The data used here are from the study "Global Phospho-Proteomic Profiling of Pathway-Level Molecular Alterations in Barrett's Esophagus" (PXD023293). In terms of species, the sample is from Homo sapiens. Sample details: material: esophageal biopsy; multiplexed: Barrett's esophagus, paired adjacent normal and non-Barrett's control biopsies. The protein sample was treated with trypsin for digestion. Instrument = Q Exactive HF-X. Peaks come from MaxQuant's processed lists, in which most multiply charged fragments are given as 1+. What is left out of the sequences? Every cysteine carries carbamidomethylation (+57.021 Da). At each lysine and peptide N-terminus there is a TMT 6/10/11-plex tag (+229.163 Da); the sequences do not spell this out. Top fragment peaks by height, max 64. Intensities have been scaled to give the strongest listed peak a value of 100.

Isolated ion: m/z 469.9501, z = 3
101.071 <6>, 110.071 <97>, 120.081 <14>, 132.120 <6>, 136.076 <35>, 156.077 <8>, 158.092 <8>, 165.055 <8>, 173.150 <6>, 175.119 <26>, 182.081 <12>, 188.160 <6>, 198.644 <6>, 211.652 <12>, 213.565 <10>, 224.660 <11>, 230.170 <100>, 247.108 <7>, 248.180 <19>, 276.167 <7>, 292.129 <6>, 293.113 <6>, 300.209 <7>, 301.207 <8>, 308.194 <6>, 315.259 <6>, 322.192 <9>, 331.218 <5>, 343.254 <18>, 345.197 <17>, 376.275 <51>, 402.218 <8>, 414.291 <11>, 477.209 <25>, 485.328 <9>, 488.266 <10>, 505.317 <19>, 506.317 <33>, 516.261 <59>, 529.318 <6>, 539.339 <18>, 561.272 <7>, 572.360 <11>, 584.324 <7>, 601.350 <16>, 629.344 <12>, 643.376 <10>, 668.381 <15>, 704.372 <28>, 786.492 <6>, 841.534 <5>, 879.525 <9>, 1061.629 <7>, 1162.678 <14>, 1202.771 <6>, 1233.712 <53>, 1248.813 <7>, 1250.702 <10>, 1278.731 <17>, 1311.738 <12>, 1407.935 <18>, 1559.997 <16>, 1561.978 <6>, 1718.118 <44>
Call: LADFAKER, good
Mods: only the fixed ones
Matched intensity: 23%
Cleavages seen: 4 of 7
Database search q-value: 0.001
Protein: Adenylosuccinate lyase (ADSL, P30566)
Protein positions: 142-149
Residues whose order the peaks leave open: F4-E7
Fragment assignments:
* 230.17 = whole tag
* 1233.71 = b7
* 175.12 = y1
* 343.25 = b1
* 120.08 = F immonium
* 414.29 = b2
* 879.53 = y5
* 158.09 = y1-17
* 529.32 = b3
* 315.26 = a1